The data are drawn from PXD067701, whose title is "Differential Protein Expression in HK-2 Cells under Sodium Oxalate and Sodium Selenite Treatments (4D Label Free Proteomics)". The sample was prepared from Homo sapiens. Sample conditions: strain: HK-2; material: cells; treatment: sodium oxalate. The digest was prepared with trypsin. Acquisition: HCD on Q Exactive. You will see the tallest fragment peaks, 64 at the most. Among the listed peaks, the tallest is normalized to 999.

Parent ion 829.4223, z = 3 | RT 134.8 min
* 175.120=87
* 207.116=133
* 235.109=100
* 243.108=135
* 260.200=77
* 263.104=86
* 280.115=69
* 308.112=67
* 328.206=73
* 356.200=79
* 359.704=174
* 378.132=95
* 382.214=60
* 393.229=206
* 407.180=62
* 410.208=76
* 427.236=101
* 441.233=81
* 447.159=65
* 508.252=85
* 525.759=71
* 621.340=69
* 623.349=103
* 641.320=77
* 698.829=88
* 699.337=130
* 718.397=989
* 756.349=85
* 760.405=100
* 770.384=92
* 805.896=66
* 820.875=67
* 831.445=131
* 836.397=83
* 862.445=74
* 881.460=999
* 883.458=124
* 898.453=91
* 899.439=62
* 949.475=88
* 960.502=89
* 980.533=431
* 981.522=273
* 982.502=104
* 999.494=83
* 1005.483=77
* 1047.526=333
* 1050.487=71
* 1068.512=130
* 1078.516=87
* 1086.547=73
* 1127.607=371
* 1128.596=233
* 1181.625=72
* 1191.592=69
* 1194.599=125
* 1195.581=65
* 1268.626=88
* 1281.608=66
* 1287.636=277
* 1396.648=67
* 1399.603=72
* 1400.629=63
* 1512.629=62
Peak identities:
- y(7), 881.46
- y(6), 718.40
- y(8), 980.53
- y(9), 1127.61
- y(10), 1287.64
- y(3), 393.23
- y(6) 2+, 359.70
- b(3), 243.11
- b(9), 699.34
- b(14)-H2O, 1068.51
- b(5), 427.24
- int DF-CO, 235.11
- b(10), 770.38
- b(12), 898.45
- y(18)-H2O 2+, 949.48
- y(1), 175.12
- int DF, 263.10
- y(4), 508.25
- b(13), 999.49
- y(7) 2+, 441.23
- b(4), 356.20
- b(5)-NH3, 410.21
- b(14), 1086.55
- b(15)-H2O, 1181.63
- int C[Carbamidomethyl]F-CO, 280.12
- y(5), 621.34
- int C[Carbamidomethyl]F, 308.11
- int C[Carbamidomethyl]FV, 407.18
Call: AGNLASGGAAGATSLC[Carbamidomethyl]FVYPLDFAR
P(correct): 99%
Explained intensity: 60%; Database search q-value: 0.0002; Observed mass: 2485.245 Da; Termini: one end was not made by the enzyme; Stretches of unproven order: A1-N3, S6-A9, G11-A12, F23-A24